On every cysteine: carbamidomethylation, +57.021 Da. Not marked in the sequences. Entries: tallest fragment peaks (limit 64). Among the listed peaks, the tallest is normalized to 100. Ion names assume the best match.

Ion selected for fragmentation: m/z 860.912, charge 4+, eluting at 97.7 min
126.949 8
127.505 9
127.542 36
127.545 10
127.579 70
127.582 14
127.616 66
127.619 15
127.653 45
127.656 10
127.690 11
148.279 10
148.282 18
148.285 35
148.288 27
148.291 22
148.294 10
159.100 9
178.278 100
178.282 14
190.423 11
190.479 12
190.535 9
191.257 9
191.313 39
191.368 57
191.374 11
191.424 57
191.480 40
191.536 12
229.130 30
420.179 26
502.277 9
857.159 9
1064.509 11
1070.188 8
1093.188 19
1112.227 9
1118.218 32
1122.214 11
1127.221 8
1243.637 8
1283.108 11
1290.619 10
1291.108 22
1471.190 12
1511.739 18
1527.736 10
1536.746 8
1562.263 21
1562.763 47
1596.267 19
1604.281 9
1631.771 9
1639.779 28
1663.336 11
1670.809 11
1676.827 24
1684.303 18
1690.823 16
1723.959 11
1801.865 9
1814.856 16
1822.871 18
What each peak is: 159.10: z1, 420.18: z3, 1093.19: z31³⁺, 502.28: c4, 1243.64: c12, 1511.74: c29²⁺, 1562.26: c30²⁺, 1562.76: c30²⁺ 13C
Best candidate: FSHLAADTIVNGAATSHLAPTDPADRLM[Oxidation]DTCR [0.60]
Observed mass: 3439.619 Da

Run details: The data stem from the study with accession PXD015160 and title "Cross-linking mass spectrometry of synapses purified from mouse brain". The material is from Mus musculus. Cross-linking mass spectrometry of mouse hippocampal synaptosomes cross-linked with DSSO to map synaptic protein complexes. Three biologically independent replicates were analysed, each fractionated by strong cation exchange. Synaptosomes cross-linked with 1 mM DSSO, urea denaturation, DTT/iodoacetamide, Lys-C and trypsin digestion, C18 desalting, SCX fractionation; C18 reversed-phase LC, Orbitrap Fusion CID-MS2-MS3-ETD-MS2. Sample conditions: material: hippocampal synaptosomes; treatment: DSSO cross-linking. The protease used was trypsin. MS/MS on LTQ Orbitrap, fragmentation by ETD.